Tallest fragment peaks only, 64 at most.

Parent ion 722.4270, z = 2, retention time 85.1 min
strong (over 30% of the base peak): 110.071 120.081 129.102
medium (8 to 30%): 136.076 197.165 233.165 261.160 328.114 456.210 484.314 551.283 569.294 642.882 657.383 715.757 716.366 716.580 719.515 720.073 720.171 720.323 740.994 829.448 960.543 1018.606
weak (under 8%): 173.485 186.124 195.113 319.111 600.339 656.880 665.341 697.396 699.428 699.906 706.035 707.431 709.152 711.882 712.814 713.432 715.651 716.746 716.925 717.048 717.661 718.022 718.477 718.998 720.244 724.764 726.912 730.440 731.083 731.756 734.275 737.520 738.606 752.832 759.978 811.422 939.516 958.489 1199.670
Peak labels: 120.081: immonium F, 960.543: y8, 484.314: b4, 657.383: b11++ M+1, 811.422: b7, 1199.670: b10, 939.516: b8, 656.880: b11++, 600.339: b10++
Putative peptide: KLLEPDDKLFIL
Reliability: 90%
Calculated monoisotopic mass: 1442.8385 Da
Matched intensity: 14%
Bonds covered: 5 of 11
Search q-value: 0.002
Organism: Homo sapiens

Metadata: The sample was prepared from Homo sapiens. Conditions of this sample: run type: fraction series; strain: SK-N-MC expressing HLA-A*02:01; material: cells; health: Ewing sarcoma; treatment: interferon gamma; dose: 100 IU/mL; time: 24 h; extract: HLA class I peptides (bb7.2 immunoprecipitation); fraction: 8. Which protease was used? None; the peptides were measured undigested. Fragment spectra were generated by HCD and measured on Orbitrap Fusion.